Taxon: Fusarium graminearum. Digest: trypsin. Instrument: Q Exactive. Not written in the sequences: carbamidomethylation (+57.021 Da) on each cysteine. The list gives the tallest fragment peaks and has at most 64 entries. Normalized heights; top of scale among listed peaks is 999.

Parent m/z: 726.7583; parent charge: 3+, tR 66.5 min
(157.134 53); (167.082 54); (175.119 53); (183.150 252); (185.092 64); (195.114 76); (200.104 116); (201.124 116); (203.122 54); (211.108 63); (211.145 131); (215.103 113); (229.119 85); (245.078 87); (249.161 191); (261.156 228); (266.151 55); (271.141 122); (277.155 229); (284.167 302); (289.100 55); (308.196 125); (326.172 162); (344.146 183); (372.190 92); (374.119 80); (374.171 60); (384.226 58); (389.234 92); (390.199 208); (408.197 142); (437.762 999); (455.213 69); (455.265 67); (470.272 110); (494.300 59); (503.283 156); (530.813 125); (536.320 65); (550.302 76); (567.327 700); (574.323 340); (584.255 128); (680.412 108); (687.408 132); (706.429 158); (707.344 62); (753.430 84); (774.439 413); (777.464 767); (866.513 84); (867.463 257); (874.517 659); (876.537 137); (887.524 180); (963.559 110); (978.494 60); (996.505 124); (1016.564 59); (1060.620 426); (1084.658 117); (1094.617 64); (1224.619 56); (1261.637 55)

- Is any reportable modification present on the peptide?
  No modifications to list.

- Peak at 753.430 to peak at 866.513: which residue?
  The match is leucine or isoleucine (L/I): gap 113.083, residue mass 113.084.

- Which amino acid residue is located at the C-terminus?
  R, that is, arginine.

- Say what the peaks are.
  175.119 y1; 470.272 y4; 567.327 y5; 284.167 y5 2+; 680.412 y6; 777.464 y7; 389.234 y7 2+; 874.517 y8; 437.762 y8 2+; 494.300 y9 2+; 1084.658 y10; 200.104 b2; 271.141 b3; 384.226 b4; 455.265 b5; 753.430 b8; 866.513 b9; 1094.617 b11; 550.302 y5-NH3; 183.150 int PL-CO; 195.114 int PP; 201.124 int ID-CO; 211.145 int PL; 229.119 int ID; 308.196 int PLP; 326.172 int IDP

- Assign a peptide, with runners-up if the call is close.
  {"AQALALQGLIDPLPPLPPPTR": "very high, 99%"}

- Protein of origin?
  MICOS complex subunit MIC12 (MDCFG202_LOCUS193526, A0A9N8RBC4, Gibberella zeae), residues 38 to 58 (not unique: other genes encoding it, 1).

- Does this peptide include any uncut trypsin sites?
  None were missed.

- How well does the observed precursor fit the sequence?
  With a calculated m/z of 726.7597, the error comes to -1.9 ppm.

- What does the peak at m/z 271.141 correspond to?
  Identity of m/z 271.141: b3 - the first 3 residues (AQA), charge 1+.